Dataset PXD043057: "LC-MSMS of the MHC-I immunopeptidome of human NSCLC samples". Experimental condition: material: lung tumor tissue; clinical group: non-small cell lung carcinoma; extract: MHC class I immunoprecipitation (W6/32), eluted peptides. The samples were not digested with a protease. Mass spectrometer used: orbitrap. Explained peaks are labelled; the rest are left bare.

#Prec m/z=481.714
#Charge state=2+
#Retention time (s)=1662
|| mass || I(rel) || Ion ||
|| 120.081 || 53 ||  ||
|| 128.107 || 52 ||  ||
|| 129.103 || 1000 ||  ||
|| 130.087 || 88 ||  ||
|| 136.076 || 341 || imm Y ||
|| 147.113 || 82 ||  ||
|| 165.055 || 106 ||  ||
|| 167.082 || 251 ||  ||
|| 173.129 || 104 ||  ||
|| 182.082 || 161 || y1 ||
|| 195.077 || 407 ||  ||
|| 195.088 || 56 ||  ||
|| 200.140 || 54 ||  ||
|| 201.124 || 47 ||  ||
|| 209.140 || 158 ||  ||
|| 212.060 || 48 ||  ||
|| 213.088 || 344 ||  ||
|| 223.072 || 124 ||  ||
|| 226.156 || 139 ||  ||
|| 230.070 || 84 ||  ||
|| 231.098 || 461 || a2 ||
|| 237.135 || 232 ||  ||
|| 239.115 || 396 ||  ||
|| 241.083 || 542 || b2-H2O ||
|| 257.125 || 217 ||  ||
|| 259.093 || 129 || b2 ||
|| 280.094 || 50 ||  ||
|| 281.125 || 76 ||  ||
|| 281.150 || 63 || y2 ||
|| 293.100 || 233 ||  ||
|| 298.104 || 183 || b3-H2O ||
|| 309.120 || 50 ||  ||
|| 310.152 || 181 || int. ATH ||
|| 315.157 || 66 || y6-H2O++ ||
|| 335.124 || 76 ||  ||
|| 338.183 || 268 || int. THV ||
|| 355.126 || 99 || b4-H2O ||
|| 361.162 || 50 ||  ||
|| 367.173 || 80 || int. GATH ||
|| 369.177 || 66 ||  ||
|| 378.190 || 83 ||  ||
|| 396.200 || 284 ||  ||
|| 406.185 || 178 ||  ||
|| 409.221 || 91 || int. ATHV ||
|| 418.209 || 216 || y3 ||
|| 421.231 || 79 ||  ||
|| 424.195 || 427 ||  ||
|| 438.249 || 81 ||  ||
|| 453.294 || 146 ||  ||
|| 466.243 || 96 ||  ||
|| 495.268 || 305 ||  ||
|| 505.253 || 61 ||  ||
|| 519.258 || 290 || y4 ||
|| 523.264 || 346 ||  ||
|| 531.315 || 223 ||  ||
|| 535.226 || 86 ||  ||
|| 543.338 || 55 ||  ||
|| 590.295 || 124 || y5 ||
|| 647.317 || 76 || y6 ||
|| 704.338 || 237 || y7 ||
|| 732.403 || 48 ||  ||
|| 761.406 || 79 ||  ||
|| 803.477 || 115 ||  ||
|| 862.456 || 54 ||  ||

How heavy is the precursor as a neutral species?
It comes to 961.413 Da, via (m/z − 1.00728) × 2.

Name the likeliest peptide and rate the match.
EEGGATHVY - 99%

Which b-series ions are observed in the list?
b2.

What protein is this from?
A-kinase-interacting protein 1 (AKIP1, Q9NQ31), residues 109 to 117.

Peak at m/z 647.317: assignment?
What appears at m/z 647.317 is y6, namely the last 6 residues (GATHVY), charge 1+.

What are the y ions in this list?
y1, y2, y3, y4, y5, y6 and y7.